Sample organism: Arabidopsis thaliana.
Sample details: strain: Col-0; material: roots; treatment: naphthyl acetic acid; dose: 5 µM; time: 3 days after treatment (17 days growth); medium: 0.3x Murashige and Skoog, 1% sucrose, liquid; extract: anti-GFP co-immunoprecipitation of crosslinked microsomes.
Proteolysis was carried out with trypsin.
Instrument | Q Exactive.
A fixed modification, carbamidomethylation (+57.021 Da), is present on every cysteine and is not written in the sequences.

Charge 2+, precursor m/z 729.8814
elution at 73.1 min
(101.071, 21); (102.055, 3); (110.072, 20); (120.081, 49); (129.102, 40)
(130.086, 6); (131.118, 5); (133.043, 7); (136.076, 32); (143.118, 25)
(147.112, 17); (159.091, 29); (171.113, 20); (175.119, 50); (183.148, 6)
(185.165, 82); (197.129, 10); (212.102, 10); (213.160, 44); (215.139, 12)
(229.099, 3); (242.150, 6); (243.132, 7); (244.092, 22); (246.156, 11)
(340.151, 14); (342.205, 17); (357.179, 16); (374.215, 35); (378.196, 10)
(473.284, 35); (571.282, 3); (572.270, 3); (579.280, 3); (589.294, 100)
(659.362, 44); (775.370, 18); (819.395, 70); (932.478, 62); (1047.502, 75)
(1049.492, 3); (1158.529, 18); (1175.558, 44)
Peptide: LGIQDLCWVQAR 99%
Calculated monoisotopic mass: 1457.7449 Da | Error: +2.3 ppm | Bonds covered: 10 of 11 | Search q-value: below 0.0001 | Observed mass: 1457.748 Da | Order not shown by the fragments: L1-G2
Explained peaks: 101.071 -> imm(Q) | 133.043 -> imm(C(cam)) | 143.118 -> a2 | 159.091 -> imm(W) | 171.113 -> b2 | 175.119 -> y1 | 242.150 -> int. IQ | 244.092 -> int. QD | 246.156 -> y2 | 357.179 -> int. IQD | 374.215 -> y3 | 473.284 -> y4 | 579.280 -> y9-H2O^2 | 659.362 -> y5 | 819.395 -> y6 | 932.478 -> y7 | 1047.502 -> y8 | 1158.529 -> y9-NH3 | 1175.558 -> y9